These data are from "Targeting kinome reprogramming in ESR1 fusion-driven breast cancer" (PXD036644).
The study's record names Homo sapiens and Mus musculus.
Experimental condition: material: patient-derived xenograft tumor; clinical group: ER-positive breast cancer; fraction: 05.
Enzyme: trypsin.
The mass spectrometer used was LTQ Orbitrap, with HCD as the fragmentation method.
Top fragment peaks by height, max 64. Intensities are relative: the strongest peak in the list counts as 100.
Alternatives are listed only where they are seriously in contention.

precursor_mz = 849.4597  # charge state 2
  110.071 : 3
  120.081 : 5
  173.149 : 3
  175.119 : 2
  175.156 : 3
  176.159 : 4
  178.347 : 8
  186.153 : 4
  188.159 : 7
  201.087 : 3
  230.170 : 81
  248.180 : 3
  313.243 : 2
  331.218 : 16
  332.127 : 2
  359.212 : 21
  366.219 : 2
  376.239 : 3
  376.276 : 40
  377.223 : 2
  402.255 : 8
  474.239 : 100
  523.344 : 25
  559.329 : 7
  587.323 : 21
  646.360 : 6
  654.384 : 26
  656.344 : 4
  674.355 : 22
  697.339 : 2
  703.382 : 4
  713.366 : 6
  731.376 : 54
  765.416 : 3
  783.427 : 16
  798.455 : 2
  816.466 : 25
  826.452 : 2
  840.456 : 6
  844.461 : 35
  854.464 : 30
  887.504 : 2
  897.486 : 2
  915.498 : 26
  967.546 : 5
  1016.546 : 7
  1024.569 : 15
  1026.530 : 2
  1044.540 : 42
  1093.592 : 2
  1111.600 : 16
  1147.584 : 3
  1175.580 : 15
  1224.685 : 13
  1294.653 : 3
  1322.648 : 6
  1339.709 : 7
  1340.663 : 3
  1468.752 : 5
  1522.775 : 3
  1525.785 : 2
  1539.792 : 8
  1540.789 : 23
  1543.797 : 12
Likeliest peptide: (tmt)-EDLSGIAEMFK(tmt) (near certain)
PTMs: a TMT 6/10/11-plex tag on the N-terminus and a TMT 6/10/11-plex tag on K11 | Molecular formula: C70[13C]8H126N14[15N]2O23S | Monoisotopic mass: 1696.9112 Da | Error: -3.7 ppm | Matched intensity: 86% | Bonds covered: 10 of 10 | Species: Homo sapiens | Neutral mass: 1696.905 Da | Order not fixed by the main ion series: none
Explained peaks: 474.239 is b2, 230.170 is tag ion, 731.376 is b5, 1044.540 is b8, 376.276 is y1, 844.461 is b6, 854.464 is y5, 654.384 is y3, 915.498 is b7, 523.344 is y2, 816.466 is a6, 674.355 is b4, 587.323 is b3, 359.212 is b1, 1111.600 is y8, 331.218 is a1, 783.427 is y4, 1175.580 is b9, 1024.569 is y7, 1224.685 is y9, 559.329 is a3, 1016.546 is a8, 1339.709 is y10, 713.366 is b5-H2O, 840.456 is precursor-H2O(2+), 1322.648 is b10, 646.360 is a4, 120.081 is F immonium, 967.546 is y6, 703.382 is a5, 656.344 is b4-H2O, 1147.584 is a9, 201.087 is internal-AE, 765.416 is y4-H2O, 1294.653 is a10, 887.504 is a7, 1026.530 is b8-H2O, 1093.592 is y8-H2O, 826.452 is b6-H2O, 897.486 is b7-H2O, 332.127 is internal-AEM